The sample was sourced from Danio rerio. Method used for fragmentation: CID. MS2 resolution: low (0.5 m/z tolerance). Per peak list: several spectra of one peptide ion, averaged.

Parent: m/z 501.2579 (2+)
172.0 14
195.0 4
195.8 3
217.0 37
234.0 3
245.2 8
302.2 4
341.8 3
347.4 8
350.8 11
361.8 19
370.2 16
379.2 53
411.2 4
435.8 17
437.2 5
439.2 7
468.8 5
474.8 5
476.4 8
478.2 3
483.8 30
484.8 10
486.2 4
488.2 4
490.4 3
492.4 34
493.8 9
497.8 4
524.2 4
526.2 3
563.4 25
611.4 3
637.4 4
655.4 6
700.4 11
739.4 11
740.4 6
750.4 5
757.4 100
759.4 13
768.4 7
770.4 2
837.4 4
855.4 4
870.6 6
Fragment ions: 347.4 [y3], 476.4 [y4], 563.4 [y5], 700.4 [y6], 350.8 [y6++], 757.4 [y7], 379.2 [y7++], 870.6 [y8], 435.8 [y8++], 245.2 [b2], 302.2 [b3], 439.2 [b4], 526.2 [b5], 655.4 [b6], 768.4 [b7], 855.4 [b8], 739.4 [y7-H2O], 637.4 [b6-H2O], 750.4 [b7-H2O], 837.4 [b8-H2O], 492.4 [parent-H2O++]
Interpretation: MIGHSEISK (0.99)
Modifications: none
Elemental formula: C42H72N12O14S
Matched intensity: 61%
Residues whose order the peaks leave open: none